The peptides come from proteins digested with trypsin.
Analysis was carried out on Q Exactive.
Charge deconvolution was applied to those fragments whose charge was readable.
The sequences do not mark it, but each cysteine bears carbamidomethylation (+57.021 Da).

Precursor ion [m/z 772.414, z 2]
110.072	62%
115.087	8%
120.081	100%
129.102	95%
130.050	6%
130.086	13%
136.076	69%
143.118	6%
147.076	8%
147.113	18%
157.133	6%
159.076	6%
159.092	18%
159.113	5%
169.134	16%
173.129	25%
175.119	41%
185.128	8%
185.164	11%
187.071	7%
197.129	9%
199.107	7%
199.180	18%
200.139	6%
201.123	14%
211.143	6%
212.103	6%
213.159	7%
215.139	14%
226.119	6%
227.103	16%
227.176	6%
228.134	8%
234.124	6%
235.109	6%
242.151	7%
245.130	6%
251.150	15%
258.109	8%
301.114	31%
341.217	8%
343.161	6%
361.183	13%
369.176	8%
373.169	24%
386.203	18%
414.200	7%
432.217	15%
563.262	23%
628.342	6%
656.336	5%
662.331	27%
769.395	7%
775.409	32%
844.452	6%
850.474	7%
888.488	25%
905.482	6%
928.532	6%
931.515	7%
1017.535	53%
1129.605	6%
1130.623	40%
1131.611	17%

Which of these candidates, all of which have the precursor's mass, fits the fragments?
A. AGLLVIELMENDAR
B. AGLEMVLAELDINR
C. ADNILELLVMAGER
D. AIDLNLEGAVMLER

C - ADNILELLVMAGER. Matched b and y ions: 3 for A, 2 for B, 14 for C and 5 for D.

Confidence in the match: 99%
Marked peaks:
159.076	a2
175.119	y1
187.071	b2
258.109	int(AGE)
301.114	b3
341.217	int(NIL)
343.161	int(DNI)
361.183	y3
386.203	a4
414.200	b4
432.217	y4
563.262	y5
656.336	b6
662.331	y6
769.395	b7
775.409	y7
888.488	y8
1017.535	y9
1130.623	y10